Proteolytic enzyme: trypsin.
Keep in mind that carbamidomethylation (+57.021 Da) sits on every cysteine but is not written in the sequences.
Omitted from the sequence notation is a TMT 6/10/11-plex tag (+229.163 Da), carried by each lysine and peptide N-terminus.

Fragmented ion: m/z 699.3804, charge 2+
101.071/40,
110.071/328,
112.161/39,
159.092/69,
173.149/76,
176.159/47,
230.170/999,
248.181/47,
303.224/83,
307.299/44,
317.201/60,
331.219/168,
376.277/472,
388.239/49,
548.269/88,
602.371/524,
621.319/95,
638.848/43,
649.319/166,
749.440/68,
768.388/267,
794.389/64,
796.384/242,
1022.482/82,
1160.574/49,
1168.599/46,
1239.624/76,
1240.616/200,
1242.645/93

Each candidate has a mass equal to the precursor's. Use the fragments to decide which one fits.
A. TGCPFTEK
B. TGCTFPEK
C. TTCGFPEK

B.

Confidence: confident
Assigned peaks:
cleaved tag: 230.170
a1: 303.224
b1: 331.219
y1: 376.277
b2: 388.239
b3: 548.269
y3: 602.371
a4: 621.319
b4: 649.319
y4: 749.440
a5: 768.388
b5: 796.384
b7: 1022.482